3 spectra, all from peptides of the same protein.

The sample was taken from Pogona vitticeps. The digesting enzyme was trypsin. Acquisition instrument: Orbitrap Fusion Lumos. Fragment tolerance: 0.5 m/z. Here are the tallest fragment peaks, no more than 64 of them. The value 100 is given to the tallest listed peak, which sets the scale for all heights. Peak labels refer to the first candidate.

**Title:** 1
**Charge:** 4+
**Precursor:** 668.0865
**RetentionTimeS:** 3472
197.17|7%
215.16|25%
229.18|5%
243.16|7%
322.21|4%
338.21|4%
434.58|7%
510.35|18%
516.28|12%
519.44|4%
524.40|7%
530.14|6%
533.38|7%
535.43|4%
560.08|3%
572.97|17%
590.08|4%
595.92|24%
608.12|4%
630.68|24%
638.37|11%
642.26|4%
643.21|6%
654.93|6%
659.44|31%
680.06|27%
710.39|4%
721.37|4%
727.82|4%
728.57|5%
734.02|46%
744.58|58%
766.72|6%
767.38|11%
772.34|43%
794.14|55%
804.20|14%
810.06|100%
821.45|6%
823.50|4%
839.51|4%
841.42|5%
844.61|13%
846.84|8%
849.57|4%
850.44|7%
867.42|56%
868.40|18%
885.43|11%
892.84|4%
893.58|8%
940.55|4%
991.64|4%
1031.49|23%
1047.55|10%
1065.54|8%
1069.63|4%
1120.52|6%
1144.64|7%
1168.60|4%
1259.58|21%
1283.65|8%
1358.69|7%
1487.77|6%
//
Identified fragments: [(810.06, "y21 3+"), (744.58, "y12 2+"), (867.42, "b8-H2O"), (794.14, "y13 2+"), (734.02, "y19 3+"), (772.34, "y20 3+"), (680.06, "y11 2+"), (215.16, "a2"), (595.92, "y15 3+"), (630.68, "y10 2+"), (1031.49, "y8"), (1259.58, "y10"), (510.35, "y4"), (572.97, "y9 2+"), (844.61, "y14 2+"), (516.28, "y8 2+"), (638.37, "y5"), (885.43, "b8"), (767.38, "y6"), (1047.55, "y18-H2O 2+"), (1065.54, "b10-H2O"), (1144.64, "y9"), (243.16, "b2"), (1358.69, "y11"), (850.44, "y7-H2O"), (1487.77, "y12"), (338.21, "b3-H2O"), (322.21, "y2")]
Best match: EILDSRGNPTVEVDLYTEKGMFR
Confidence: firm, 99%

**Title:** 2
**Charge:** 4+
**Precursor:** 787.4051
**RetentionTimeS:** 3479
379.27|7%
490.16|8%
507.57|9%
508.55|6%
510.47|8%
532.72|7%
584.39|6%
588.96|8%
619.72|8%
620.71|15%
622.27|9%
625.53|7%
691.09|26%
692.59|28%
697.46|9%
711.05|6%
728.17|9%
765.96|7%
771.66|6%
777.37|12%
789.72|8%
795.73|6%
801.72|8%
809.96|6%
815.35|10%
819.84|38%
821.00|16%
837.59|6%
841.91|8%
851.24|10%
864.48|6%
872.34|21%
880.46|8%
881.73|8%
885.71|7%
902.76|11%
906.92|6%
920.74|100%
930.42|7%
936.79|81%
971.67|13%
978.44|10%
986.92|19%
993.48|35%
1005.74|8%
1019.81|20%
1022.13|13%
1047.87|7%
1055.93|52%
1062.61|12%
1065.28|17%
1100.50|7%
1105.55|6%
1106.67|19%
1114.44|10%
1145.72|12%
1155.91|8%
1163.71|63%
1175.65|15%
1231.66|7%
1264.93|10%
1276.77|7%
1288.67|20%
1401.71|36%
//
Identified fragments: [(920.74, "y8"), (1163.71, "y11"), (1055.93, "b19-H2O 2+"), (819.84, "y7 or b22 3+"), (1401.71, "b12"), (872.34, "b15 2+"), (1288.67, "b11"), (1019.81, "y9"), (986.92, "y18 2+"), (1106.67, "y10"), (1175.65, "b10"), (620.71, "y17 3+"), (1062.61, "b9"), (1145.72, "y11-H2O"), (902.76, "b8 or y8-H2O"), (1114.44, "b20 2+ or y20-H2O 2+"), (1264.93, "b23 2+"), (815.35, "b14 2+"), (1155.91, "b21-H2O 2+"), (510.47, "y9 2+"), (1276.77, "y12"), (930.42, "y17 2+")]
Best match: AVEEKAC[Carbamidomethyl]NC[Carbamidomethyl]LLLKVNQIGSVTEAIQAC[Carbamidomethyl]K
Confidence: firm, 99%

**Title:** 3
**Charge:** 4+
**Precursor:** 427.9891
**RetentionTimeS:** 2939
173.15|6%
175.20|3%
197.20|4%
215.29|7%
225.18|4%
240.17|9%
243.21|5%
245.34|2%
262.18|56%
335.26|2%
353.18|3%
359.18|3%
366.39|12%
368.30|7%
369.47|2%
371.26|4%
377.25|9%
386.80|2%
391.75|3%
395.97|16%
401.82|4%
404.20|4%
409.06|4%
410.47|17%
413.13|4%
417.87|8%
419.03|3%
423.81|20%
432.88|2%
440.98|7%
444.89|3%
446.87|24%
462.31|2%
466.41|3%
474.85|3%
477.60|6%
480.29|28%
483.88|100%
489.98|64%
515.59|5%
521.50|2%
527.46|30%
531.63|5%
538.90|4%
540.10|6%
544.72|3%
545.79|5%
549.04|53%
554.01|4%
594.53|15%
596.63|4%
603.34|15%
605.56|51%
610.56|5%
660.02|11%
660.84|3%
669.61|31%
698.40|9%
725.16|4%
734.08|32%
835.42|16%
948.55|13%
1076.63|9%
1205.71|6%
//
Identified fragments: [(262.18, "y2"), (549.04, "y9 2+"), (605.56, "y10 2+"), (734.08, "y12 2+"), (669.61, "y11 2+"), (527.46, "y13 3+"), (480.29, "y8 2+ or b8-H2O 2+"), (446.87, "y11 3+"), (423.81, "prec-H2O 4+"), (603.34, "y5"), (366.39, "y9 3+"), (377.25, "y3"), (215.29, "a2"), (610.56, "b10 2+"), (243.21, "b2"), (554.01, "b9 2+"), (225.18, "b2-H2O"), (359.18, "y3-H2O"), (175.20, "y1")]
Best match: [Acetyl]-SIEKIHAREILDSR
Confidence: firm, 99%

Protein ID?
Alpha-enolase (ENO2, A0A6J0UNW7).

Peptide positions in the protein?
SIEKIHAREILDSR (2-15), EILDSRGNPTVEVDLYTEKGMFR (10-32), AVEEKACNCLLLKVNQIGSVTEAIQACK (331-358).

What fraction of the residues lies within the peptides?
Sequence coverage: 59/434 residues, 14%.